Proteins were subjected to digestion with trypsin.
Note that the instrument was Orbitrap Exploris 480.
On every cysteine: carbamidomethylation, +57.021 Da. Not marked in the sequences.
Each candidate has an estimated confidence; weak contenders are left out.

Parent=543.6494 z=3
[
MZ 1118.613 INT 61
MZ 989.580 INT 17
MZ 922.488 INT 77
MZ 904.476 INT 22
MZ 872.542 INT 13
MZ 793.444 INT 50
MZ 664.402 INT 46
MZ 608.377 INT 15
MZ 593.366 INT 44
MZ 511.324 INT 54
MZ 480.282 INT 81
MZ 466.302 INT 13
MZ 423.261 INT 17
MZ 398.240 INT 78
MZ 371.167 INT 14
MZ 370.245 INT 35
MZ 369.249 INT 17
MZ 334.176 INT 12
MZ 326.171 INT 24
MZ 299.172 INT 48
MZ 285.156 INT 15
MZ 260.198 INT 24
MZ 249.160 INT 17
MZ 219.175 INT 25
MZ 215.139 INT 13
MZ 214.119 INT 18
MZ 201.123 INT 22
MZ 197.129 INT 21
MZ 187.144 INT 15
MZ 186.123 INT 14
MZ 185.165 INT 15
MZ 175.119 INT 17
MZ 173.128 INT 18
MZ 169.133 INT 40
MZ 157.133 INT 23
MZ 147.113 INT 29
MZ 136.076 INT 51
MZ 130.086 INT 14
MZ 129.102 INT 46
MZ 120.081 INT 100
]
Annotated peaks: [(147.113, "y1"), (260.198, "y2"), (423.261, "y3"), (480.282, "y4"), (593.366, "y5"), (664.402, "y6"), (793.444, "y7"), (922.488, "y8"), (1118.613, "y10"), (299.172, "b3"), (398.240, "b4"), (511.324, "b5"), (608.377, "b6"), (129.102, "y1-H2O"), (130.086, "y1-NH3"), (904.476, "y8-H2O"), (157.133, "a2"), (370.245, "a4"), (169.133, "internal PV-CO"), (186.123, "internal NV-CO"), (197.129, "internal PV"), (214.119, "internal NV"), (285.156, "internal ANV"), (326.171, "internal PVE"), (334.176, "internal LGY"), (136.076, "immonium Y")]
Possible peptides:
1) LANVIPVEEALGYLK (secure)
Mods: none
Formula: C76H125N17O22
Explained intensity: 75%
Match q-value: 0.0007